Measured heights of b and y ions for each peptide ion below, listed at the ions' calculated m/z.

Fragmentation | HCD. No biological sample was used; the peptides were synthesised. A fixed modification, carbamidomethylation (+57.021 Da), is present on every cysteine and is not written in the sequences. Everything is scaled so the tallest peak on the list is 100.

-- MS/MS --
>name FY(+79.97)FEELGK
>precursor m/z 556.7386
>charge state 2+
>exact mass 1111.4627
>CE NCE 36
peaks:
[391.105, 100%] = b2,
[204.134, 63%] = y2,
[722.372, 47%] = y6,
[317.218, 44%] = y3,
[965.402, 27%] = y7,
[147.113, 26%] = y1,
[446.261, 21%] = y4,
[538.174, 21%] = b3,
[575.304, 17%] = y5,
[667.216, 15%] = b4,
[796.259, 4%] = b5

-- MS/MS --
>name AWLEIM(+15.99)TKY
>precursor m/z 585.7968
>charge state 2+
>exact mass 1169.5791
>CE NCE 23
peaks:
[913.470, 100%] = y7,
[989.512, 85%] = b8,
[258.124, 79%] = b2,
[182.081, 77%] = y1,
[800.386, 41%] = y6,
[371.208, 16%] = b3,
[495.260, 16%] = b8++,
[671.343, 16%] = y5,
[500.250, 9%] = b4,
[550.278, 8%] = y8++,
[861.417, 7%] = b7,
[457.239, 6%] = y7++,
[613.334, 5%] = b5,
[310.176, 4%] = y2,
[411.224, 4%] = y3,
[760.370, 3%] = b6

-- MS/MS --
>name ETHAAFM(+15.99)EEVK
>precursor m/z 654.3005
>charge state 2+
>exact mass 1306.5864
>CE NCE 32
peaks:
[539.255, 100%] = y9++,
[940.444, 55%] = y8,
[869.407, 54%] = y7,
[368.156, 51%] = b3,
[246.181, 48%] = y2,
[147.113, 44%] = y1,
[439.194, 32%] = b4,
[798.370, 23%] = y6,
[510.231, 21%] = b5,
[589.779, 18%] = y10++,
[1062.420, 11%] = b9,
[651.302, 10%] = y5,
[657.299, 10%] = b6,
[375.224, 9%] = y3,
[504.266, 9%] = y4,
[933.377, 9%] = b8,
[804.334, 6%] = b7,
[1077.503, 6%] = y9,
[467.192, 5%] = b8++,
[402.671, 4%] = b7++,
[1161.488, 4%] = b10,
[231.098, 3%] = b2,
[531.714, 3%] = b9++

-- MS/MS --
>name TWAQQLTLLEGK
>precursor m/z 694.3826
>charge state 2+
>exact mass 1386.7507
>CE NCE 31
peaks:
[288.134, 100%] = b2,
[1100.631, 86%] = y10,
[660.393, 35%] = y6,
[773.477, 32%] = y7,
[901.535, 30%] = y8,
[204.134, 28%] = y2,
[446.261, 27%] = y4,
[1029.594, 27%] = y9,
[333.177, 21%] = y3,
[359.171, 20%] = b3,
[559.345, 18%] = y5,
[147.113, 5%] = y1,
[487.230, 5%] = b4,
[615.289, 3%] = b5,
[515.301, 2%] = y9++,
[643.859, 2%] = y11++,
[728.373, 2%] = b6

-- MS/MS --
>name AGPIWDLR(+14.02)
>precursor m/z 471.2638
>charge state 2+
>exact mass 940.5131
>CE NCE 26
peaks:
[407.235, 100%] = y6++,
[603.325, 89%] = y4,
[302.219, 34%] = y2,
[716.409, 23%] = y5,
[435.745, 17%] = y7++,
[417.246, 16%] = y3,
[226.119, 13%] = b3,
[813.462, 9%] = y6,
[339.203, 5%] = b4,
[129.066, 3%] = b2,
[525.282, 3%] = b5,
[870.483, 3%] = y7,
[189.135, 2%] = y1,
[358.708, 2%] = y5++

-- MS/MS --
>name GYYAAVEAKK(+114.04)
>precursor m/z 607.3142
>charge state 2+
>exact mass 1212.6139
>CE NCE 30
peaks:
[759.436, 100%] = y6,
[688.399, 76%] = y5,
[830.473, 76%] = y7,
[384.155, 67%] = b3,
[589.330, 63%] = y4,
[460.288, 47%] = y3,
[389.251, 31%] = y2,
[221.092, 27%] = b2,
[455.193, 26%] = b4,
[993.536, 22%] = y8,
[526.230, 19%] = b5,
[261.156, 17%] = y1,
[497.272, 9%] = y8++,
[625.298, 5%] = b6,
[578.803, 3%] = y9++,
[344.703, 2%] = y5++,
[380.222, 2%] = y6++,
[415.740, 2%] = y7++,
[754.341, 1%] = b7

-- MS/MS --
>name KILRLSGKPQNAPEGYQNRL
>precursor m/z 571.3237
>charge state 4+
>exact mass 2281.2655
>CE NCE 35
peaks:
[530.305, 100%] = y4,
[750.389, 76%] = y6,
[976.485, 67%] = y8,
[402.246, 53%] = y3,
[488.746, 37%] = y8++,
[879.432, 31%] = y7,
[653.901, 18%] = b12++,
[693.368, 18%] = y5,
[768.509, 15%] = b7,
[795.460, 13%] = b15++,
[896.604, 10%] = b8,
[561.361, 7%] = b10++,
[436.270, 6%] = b12+++,
[288.203, 5%] = y2,
[347.188, 5%] = y5++,
[384.758, 5%] = b7++,
[448.806, 5%] = b8++,
[497.332, 5%] = b9++,
[681.036, 5%] = y18+++,
[242.186, 4%] = b2,
[468.621, 4%] = b13+++,
[766.949, 4%] = b14++,
[1047.522, 4%] = y9,
[265.656, 3%] = y4++,
[618.383, 3%] = b11++,
[718.731, 3%] = y19+++,
[132.102, 2%] = y1,
[412.591, 2%] = b11+++,
[511.371, 2%] = b4,
[511.635, 2%] = b14+++,
[530.642, 2%] = b15+++,
[711.488, 2%] = b6,
[1161.565, 2%] = y10,
[256.189, 1%] = b4++,
[331.890, 1%] = b9+++,
[355.270, 1%] = b3

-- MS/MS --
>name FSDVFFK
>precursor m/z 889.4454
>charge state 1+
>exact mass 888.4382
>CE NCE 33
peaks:
[350.135, 100%] = b3,
[441.250, 80%] = y3,
[294.181, 71%] = y2,
[449.203, 60%] = b4,
[147.113, 26%] = y1,
[540.318, 26%] = y4,
[596.271, 23%] = b5,
[235.108, 9%] = b2,
[655.345, 9%] = y5,
[742.377, 7%] = y6,
[743.340, 4%] = b6

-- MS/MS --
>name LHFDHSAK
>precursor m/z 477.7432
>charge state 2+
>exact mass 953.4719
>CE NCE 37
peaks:
[251.150, 100%] = b2,
[704.336, 59%] = y6,
[421.201, 56%] = y7++,
[442.241, 43%] = y4,
[147.113, 40%] = y1,
[305.182, 30%] = y3,
[218.150, 19%] = y2,
[557.268, 19%] = y5,
[325.656, 12%] = b5++,
[398.219, 11%] = b3,
[513.246, 10%] = b4,
[650.305, 7%] = b5,
[841.395, 7%] = y7,
[369.172, 4%] = b6++,
[737.337, 2%] = b6

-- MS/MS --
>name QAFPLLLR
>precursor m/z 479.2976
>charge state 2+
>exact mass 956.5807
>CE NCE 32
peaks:
[611.424, 100%] = y5,
[758.492, 46%] = y6,
[306.216, 43%] = y5++,
[401.287, 22%] = y3,
[514.371, 20%] = y4,
[175.119, 14%] = y1,
[200.103, 12%] = b2,
[347.171, 12%] = b3,
[288.203, 8%] = y2,
[829.529, 8%] = y7,
[379.750, 3%] = y6++

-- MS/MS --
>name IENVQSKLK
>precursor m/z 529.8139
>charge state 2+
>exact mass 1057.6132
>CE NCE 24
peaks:
[816.494, 100%] = y7,
[243.134, 74%] = b2,
[408.751, 60%] = y7++,
[473.272, 52%] = y8++,
[603.382, 42%] = y5,
[357.177, 28%] = b3,
[945.536, 24%] = y8,
[475.324, 20%] = y4,
[702.451, 20%] = y6,
[147.113, 17%] = y1,
[912.515, 15%] = b8,
[456.245, 13%] = b4,
[260.197, 11%] = y2,
[584.304, 6%] = b5,
[388.292, 3%] = y3,
[671.336, 2%] = b6

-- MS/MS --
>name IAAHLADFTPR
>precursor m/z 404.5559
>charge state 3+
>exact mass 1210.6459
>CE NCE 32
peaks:
[706.352, 100%] = y6,
[819.436, 78%] = y7,
[520.288, 68%] = y4,
[478.751, 46%] = y8++,
[272.172, 37%] = y2,
[635.315, 35%] = y5,
[393.224, 32%] = b4,
[175.119, 20%] = y1,
[373.219, 17%] = y3,
[549.788, 14%] = y10++,
[185.128, 9%] = b2,
[692.373, 8%] = b7,
[514.270, 6%] = y9++,
[420.224, 5%] = b8++,
[506.309, 5%] = b5,
[956.495, 4%] = y8,
[136.589, 2%] = y2++,
[577.346, 2%] = b6,
[187.113, 1%] = y3++,
[346.690, 1%] = b7++